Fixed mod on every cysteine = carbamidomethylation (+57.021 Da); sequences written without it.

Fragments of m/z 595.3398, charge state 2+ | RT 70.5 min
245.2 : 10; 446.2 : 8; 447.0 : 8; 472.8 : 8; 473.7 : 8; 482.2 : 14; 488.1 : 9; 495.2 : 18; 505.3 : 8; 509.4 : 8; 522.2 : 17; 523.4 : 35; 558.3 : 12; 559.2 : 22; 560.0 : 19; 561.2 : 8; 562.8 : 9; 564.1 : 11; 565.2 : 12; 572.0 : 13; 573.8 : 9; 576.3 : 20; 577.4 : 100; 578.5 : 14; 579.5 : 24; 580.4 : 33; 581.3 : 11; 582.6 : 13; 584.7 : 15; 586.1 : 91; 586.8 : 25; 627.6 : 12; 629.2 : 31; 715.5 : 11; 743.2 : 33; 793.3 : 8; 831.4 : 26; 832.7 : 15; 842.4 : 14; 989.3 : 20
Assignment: VTFVNFTVTR(+6)
Conf.: 99%
Formula: C49[13C]6H86N14O15
Theoretical neutral mass: 1188.6598 Da
Precursor mass error: +4.4 ppm
Intensity explained: 29%
Backbone bonds with an ion: 5 of 9
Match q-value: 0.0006
Taxon: Mus musculus
Neutral mass: 1188.665 Da
Stretches of unproven order: V1-T2, T7-R10
Ions assigned: 447.0 b4 | 482.2 y4 | 495.2 y8²⁺ | 586.1 prec-H2O²⁺ | 629.2 y5 | 743.2 y6 | 842.4 y7 | 989.3 y8

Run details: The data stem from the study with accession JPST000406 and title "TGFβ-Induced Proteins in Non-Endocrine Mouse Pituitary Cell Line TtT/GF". Sample: Mus musculus. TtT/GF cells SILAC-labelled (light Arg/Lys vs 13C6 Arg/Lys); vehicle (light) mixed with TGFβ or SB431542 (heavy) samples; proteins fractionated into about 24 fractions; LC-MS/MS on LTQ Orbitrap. Sample conditions: strain: TtT/GF; material: cultured cells; silac mix: vehicle (light) and SB431542 TGFβ receptor I inhibitor (heavy); fraction: fraction 24. The protease here was trypsin. The measurements were made on LTQ Orbitrap. Fragment m/z values are accurate only to about 0.5.